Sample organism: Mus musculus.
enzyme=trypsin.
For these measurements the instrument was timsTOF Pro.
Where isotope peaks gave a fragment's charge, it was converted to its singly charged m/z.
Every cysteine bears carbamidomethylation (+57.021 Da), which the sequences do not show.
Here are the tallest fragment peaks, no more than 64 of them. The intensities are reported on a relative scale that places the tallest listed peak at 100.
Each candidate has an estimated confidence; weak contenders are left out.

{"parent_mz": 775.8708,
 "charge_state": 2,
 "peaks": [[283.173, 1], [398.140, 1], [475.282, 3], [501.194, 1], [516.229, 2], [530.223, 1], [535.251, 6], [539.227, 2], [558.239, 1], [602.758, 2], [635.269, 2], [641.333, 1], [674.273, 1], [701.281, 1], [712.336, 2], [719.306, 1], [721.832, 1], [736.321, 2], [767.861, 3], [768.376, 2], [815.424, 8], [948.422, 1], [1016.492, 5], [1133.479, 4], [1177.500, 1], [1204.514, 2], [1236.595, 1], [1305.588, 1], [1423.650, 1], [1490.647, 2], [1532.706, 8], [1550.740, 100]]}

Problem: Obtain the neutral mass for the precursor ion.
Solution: Result 1549.727 Da; calc: (m/z − 1.00728) × 2.

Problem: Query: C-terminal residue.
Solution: Lysine (K)

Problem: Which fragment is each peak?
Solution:
475.28	y5
530.22	b10-NH3^2
535.25	b5
558.24	b11-H2O^2
602.76	b12^2
719.31	b7-NH3
736.32	b7
815.42	y8
1016.49	y10
1133.48	b11
1204.51	b12
1236.60	y12
1305.59	b13
1550.74	prec

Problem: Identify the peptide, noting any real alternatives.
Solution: KGEGYSNPNEGATVK, high, 99%

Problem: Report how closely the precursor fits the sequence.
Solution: Calculated m/z: 775.8759; error: -6.6 ppm.